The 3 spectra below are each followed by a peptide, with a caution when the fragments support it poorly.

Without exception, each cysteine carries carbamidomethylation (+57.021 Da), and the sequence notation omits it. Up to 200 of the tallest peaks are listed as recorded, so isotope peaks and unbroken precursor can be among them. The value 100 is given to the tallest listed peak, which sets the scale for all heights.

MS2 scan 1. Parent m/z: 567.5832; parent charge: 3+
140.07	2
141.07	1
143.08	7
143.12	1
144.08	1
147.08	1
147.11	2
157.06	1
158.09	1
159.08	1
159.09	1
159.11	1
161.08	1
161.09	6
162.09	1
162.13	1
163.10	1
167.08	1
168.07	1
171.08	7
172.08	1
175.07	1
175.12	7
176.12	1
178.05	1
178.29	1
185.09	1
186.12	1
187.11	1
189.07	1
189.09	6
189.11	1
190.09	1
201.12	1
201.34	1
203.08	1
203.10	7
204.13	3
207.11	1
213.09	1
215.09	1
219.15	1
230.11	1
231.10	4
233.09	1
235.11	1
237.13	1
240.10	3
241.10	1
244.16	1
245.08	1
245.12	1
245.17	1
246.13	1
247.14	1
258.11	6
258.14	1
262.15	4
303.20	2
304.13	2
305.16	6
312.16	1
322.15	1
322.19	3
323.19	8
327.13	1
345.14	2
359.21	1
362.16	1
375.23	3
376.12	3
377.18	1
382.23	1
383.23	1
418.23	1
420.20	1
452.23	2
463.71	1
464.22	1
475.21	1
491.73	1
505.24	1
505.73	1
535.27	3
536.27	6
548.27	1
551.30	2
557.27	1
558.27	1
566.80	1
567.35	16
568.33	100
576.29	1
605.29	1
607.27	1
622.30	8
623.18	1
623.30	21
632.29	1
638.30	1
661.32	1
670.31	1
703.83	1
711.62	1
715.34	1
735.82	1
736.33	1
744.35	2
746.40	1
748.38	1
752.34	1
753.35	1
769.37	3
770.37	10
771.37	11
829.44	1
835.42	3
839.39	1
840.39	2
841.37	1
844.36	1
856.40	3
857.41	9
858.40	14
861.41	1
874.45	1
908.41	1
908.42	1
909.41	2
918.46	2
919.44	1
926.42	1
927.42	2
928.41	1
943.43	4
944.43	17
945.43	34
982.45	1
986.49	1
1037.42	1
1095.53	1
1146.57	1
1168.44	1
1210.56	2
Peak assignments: y1 +K at 147.11, y2 +G at 204.13, y3 +V at 303.20, y4 +D at 418.23, y7 +SKD at 748.38, y8 +S at 835.42, y9 +M[Oxidation] at 982.45, y9++ at 491.73, y10 +L at 1095.53, y10++ at 548.27, y11 +D at 1210.56, y12++ +E at 670.31, y13++ +M at 735.82, b2 +TE at 231.10, y2-H2O at 186.12, y2-NH3 at 187.11, y9-CH4SO at 918.46, y11-CH4SO at 1146.57, y13-CH4SO++ at 703.83, b2-H2O at 213.09, a2 at 203.10, y13++ M+1 at 736.33
Likeliest peptide: TEMEDLM[Oxidation]SSKDDVGK
Match confidence: good
Modifications: oxidation on M7 | Measured neutral mass: 1699.728 Da

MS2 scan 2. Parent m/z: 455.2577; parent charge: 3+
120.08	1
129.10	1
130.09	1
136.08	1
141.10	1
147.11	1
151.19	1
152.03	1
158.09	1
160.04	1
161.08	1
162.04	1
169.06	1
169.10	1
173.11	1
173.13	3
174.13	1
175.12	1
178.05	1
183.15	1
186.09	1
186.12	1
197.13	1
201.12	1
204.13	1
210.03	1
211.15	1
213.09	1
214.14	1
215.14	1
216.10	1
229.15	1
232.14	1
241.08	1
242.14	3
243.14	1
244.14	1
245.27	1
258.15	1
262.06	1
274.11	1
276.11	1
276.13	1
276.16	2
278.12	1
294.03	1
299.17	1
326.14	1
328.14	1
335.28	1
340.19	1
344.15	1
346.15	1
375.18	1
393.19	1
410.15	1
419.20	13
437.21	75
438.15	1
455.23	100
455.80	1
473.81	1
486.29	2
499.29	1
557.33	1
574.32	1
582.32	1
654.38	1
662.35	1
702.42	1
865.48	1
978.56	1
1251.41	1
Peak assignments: y1 +K at 147.11, y2 +G at 204.13, y5 +EQL at 574.32, y6 +K at 702.42, y7 +Y at 865.48, y8 +L at 978.56, y10++ +GQ at 582.32, b2 +TV at 201.12, b3 +G at 258.15, b5 +QL at 499.29, b6 +Y at 662.35, y1-H2O at 129.10, y1-NH3 at 130.09, y2-H2O at 186.12, a2 at 173.13, Imm-Y at 136.08, a2 M+1 at 174.13
Likeliest peptide: TVGQLYKEQLGK
Match confidence: tentative
Measured neutral mass: 1362.751 Da

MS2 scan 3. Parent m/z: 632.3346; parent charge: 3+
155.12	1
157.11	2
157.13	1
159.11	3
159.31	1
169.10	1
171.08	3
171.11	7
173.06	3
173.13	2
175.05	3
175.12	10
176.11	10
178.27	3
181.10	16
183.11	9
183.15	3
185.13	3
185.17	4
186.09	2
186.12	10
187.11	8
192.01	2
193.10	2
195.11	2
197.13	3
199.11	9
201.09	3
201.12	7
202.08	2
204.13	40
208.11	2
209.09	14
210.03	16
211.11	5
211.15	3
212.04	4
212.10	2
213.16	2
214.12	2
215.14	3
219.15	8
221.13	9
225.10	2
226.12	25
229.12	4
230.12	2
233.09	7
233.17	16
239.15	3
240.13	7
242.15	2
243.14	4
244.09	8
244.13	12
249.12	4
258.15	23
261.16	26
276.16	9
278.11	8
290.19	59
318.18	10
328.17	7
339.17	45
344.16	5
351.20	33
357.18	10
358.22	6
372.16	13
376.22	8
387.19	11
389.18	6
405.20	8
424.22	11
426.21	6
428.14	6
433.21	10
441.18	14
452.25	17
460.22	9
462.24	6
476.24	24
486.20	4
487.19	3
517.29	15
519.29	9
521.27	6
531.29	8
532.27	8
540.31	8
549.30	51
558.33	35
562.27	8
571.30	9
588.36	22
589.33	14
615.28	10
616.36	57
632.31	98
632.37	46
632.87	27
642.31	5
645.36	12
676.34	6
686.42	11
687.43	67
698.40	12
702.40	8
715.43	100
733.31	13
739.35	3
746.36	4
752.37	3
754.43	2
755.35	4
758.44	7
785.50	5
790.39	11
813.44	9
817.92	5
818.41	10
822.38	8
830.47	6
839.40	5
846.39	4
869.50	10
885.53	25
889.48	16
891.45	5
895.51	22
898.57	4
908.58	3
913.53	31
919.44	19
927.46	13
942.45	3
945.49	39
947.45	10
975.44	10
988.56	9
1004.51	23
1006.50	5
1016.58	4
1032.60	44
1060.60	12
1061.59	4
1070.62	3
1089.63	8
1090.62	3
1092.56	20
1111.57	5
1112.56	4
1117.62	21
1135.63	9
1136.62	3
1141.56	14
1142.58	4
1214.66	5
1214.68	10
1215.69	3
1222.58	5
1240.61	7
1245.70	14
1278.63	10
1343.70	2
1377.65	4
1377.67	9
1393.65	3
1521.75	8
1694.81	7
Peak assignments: y1 +R at 175.12, y4 +EVE at 532.27, y5 +L at 645.36, y6 +L at 758.44, y7 +M at 889.48, y8 +D at 1004.51, y9 +H at 1141.56, y9++ at 571.30, y10 +H at 1278.63, y11 +D at 1393.65, y12 +K at 1521.75, y13++ +L at 817.92, y14++ +F at 891.45, b2 +IF at 261.16, b6 at 754.43, b8 +HD at 1006.50, y1-H2O at 157.11, y12-H2O++ at 752.37, a2 at 233.17
Likeliest peptide: IFLKDHHDMLLEVER
Match confidence: good
Modifications: none | Measured neutral mass: 1893.982 Da

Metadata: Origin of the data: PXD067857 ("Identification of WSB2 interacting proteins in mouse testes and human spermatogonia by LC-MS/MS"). The study's record names Homo sapiens and Mus musculus. Conditions of this sample: material: testis lysate; treatment: control IgG pull-down. The sample was digested using trypsin. Analysis was carried out on Orbitrap Fusion Lumos. Note that fragments of known charge are reported as if singly charged.